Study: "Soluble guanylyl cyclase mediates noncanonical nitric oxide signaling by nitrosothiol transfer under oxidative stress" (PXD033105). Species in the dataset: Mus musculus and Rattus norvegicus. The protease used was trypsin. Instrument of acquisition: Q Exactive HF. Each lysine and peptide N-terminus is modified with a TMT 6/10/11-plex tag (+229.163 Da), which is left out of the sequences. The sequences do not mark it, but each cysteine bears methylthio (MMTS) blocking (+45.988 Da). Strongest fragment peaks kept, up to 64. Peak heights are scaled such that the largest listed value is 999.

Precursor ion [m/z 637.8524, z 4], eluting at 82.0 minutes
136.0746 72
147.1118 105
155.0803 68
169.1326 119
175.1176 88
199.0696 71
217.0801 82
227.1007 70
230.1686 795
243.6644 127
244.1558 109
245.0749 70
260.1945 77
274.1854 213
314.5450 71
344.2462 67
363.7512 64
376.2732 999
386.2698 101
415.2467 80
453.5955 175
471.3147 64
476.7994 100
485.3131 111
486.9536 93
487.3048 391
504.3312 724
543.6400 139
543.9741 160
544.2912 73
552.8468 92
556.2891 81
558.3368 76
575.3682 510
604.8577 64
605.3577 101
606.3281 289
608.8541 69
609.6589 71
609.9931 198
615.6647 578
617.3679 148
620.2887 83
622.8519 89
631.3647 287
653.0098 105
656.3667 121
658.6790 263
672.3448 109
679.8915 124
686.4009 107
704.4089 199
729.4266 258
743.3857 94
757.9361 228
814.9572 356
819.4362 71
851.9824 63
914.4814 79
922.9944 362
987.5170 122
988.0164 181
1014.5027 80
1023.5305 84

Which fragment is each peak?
[(376.2732, "y1 +K"), (504.3312, "y2 +Q"), (575.3682, "y3 +A"), (704.4089, "y4 +E"), (819.4362, "y5 +D"), (386.2698, "b1 +R"), (485.3131, "b4 2+ +KPE"), (631.3647, "b6 2+ +YE"), (679.8915, "b7 2+ +P"), (453.5955, "b7 3+"), (729.4266, "b8 2+ +V"), (757.9361, "b9 2+ +G"), (814.9572, "b10 2+ +N"), (543.6400, "b10 3+"), (922.9944, "b12 2+ +TD"), (615.6647, "b12 3+"), (987.5170, "b13 2+ +E"), (658.6790, "b13 3+"), (487.3048, "y2-NH3"), (244.1558, "y2-NH3 2+"), (558.3368, "y3-NH3"), (686.4009, "y4-H2O"), (363.7512, "b2-NH3 2+"), (476.7994, "b4-NH3 2+"), (622.8519, "b6-NH3 2+"), (914.4814, "b12-NH3 2+"), (199.0696, "internal TD-H2O"), (217.0801, "internal TD"), (227.1007, "internal PE"), (245.0749, "internal DE"), (136.0746, "Y immonium"), (230.1686, "whole tag"), (543.9741, "b10 3+ M+1"), (988.0164, "b13 2+ M+1")]

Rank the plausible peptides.
RKPEYEPVGNTDEAQK (99%)

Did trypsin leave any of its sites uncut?
After R1; 1 in total.

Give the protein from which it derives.
ADP-ribosylation factor GTPase-activating protein 3 (Arfgap3, Q4KLN7, Rattus norvegicus), residues 413 to 428; number of other genes with the same peptide: 1.

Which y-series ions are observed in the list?
y1, y2, y3, y4 and y5.

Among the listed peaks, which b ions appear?
b1, b4, b6, b7, b8, b9, b10, b12 and b13.